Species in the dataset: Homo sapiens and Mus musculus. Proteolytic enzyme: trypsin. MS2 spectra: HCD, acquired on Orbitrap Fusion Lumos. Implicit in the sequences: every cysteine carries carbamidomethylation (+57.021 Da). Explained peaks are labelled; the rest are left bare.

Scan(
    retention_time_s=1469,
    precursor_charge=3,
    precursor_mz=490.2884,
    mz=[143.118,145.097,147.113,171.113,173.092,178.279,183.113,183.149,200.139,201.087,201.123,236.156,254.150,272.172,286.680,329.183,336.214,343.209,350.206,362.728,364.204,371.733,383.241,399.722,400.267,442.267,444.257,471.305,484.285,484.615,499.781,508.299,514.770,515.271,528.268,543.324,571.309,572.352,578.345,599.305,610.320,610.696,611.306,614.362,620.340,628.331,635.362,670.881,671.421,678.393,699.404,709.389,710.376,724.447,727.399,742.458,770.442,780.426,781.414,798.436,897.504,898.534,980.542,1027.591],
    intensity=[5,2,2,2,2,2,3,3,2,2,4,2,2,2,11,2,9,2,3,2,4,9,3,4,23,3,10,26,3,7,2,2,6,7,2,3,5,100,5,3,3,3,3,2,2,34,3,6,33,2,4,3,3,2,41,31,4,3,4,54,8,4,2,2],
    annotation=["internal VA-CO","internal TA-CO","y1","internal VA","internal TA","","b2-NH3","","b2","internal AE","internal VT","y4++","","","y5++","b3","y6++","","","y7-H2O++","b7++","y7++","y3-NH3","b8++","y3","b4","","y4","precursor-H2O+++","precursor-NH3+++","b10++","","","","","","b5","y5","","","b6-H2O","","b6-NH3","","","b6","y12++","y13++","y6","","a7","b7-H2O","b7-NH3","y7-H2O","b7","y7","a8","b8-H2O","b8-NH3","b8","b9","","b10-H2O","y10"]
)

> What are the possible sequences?
KAELEGVAVTAPRK
Assignment confidence: 0.99

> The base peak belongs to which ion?
Ion y5 is the peak at m/z 572.352: the last 5 residues (TAPRK), charge 1+.